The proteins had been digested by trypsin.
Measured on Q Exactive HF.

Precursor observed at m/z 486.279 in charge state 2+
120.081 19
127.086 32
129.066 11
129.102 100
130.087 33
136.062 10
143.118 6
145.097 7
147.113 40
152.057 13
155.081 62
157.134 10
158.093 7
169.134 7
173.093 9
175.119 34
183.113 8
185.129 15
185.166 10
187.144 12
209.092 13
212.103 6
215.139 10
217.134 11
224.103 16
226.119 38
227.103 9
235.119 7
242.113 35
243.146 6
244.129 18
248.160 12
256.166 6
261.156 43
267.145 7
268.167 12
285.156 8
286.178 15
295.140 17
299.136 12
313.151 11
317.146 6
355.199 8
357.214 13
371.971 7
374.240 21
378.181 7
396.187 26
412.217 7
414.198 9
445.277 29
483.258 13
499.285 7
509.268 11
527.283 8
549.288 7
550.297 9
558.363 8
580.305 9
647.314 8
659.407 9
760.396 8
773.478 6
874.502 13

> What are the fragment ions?
y1 = 147.113, y2 = 261.156, y3 = 374.240, y4 = 445.277, y5 = 558.363, y6 = 659.407, y9 = 874.502, b2 = 155.081, b3 = 242.113, b4 = 313.151, b5 = 414.198, b6 = 527.283, y1-18 = 129.102, y1-17 = 130.087, y2-18 = 243.146, y2-17 = 244.129, y3-17 = 357.214, b3-18 = 224.103, b4-18 = 295.140, b5-18 = 396.187, b6-18 = 509.268, b7-18 = 580.305, a2 = 127.086, a4 = 285.156, a6 = 499.285, int AT-28 = 145.097, int IA-28 = 157.134, int AT = 173.093, int IA = 185.129, int TI-28 = 187.144, int TI = 215.139, int ATI-18 = 268.167, int ATI = 286.178, int GSAT = 317.146

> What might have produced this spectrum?
PGSATIALNK [confident]

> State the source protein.
SsrA-binding protein (smpB, B4F065, Proteus mirabilis), residues 9 to 18.